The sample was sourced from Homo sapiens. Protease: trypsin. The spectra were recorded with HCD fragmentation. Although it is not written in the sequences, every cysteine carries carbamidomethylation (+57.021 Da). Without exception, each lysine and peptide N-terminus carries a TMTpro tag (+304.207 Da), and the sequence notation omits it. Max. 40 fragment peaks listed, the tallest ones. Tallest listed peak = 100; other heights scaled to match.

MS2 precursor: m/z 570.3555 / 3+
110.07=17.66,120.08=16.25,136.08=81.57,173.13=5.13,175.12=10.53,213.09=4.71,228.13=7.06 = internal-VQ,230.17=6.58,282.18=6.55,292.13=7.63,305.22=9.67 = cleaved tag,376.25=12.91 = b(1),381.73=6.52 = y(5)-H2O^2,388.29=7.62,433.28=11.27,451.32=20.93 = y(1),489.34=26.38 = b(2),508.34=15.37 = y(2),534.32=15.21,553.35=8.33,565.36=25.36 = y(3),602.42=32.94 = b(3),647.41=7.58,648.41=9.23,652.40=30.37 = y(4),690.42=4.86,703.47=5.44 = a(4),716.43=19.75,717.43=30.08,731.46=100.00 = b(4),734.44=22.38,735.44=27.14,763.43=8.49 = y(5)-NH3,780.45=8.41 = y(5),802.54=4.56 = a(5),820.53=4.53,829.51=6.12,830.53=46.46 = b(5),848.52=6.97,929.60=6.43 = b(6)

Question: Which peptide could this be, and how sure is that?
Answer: ALLEVVQSGGK
ID confidence: very high, 99%

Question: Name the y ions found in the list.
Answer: y1, y2, y3, y4 and y5.

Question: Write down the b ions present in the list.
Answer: b1, b2, b3, b4, b5 and b6.

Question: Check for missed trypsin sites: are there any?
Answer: Count: 0.

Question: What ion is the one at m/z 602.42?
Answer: The ion b(3) gives the peak at m/z 602.42; it corresponds to the first 3 residues (ALL), charge 1+.